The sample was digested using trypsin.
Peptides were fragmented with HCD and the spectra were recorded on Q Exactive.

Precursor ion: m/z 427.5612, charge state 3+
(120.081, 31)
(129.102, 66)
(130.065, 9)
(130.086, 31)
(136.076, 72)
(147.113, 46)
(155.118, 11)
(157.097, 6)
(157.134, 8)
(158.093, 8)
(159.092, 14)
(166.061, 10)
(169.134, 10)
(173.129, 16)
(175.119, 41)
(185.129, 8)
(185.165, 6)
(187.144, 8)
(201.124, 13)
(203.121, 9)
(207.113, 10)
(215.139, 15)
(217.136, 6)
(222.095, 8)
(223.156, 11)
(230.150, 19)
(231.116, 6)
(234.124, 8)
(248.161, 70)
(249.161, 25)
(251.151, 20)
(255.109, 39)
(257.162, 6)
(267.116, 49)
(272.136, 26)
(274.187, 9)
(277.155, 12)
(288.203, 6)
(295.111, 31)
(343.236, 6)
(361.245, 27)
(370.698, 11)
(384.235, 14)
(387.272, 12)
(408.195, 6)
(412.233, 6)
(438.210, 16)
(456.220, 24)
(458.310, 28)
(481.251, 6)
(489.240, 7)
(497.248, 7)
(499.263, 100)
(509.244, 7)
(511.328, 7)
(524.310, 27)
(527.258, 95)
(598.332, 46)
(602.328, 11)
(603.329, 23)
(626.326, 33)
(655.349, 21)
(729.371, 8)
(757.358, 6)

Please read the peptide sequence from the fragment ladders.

Neutral precursor mass: 1279.662 Da, from m/z 427.5612 at charge 3+.

Take water plus a proton (19.018) as the start and read the y series from the C-terminus:
y1 147.113: +128.095 = K
y2 248.161: +101.048 = T
y3 361.245: +113.084 = L/I
y4 524.310: +163.065 = Y
y5 655.349: +131.039 = M
MH+ - last y ion: 625.32 = a stretch that the mass alone does not identify

From the N-terminus, the b series, with one proton (1.007) as its origin:
b2 272.136: +271.129 = a gap that could be D + R
b4 456.220: +184.084 = a gap that could be P + S
b5 527.258: +71.038 = A
b6 626.326: +99.068 = V

That gives [271.129 Da][184.084 Da]AVMYLTK; these steps do not settle the rest. Any L could be I.

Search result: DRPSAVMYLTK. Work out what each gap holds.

271.129: DR, 271.128 by calculation
184.084: PS, 184.085 by calculation
The whole peptide comes to 1279.659 Da, against 1279.662 measured.

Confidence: almost certain, 99%
Fragment assignments: y1-H2O 129.10, y1-NH3 130.09, immonium Y 136.08, y1 147.11, int(LT-CO) 187.14, int(VM-CO) 203.12, int(LT) 215.14, y2-H2O 230.15, int(VM) 231.12, y2 248.16, int(YL-CO) 249.16, b2-NH3 255.11, int(MY-CO) 267.12, b2 272.14, int(YL) 277.16, int(MY) 295.11, y3-H2O 343.24, y3 361.25, int(MYL) 408.20, int(RPSA) 412.23, b4-H2O 438.21, b4 456.22, a5 499.26, b5-H2O 509.24, y4 524.31, b5 527.26, a6 598.33, b6 626.33, y5 655.35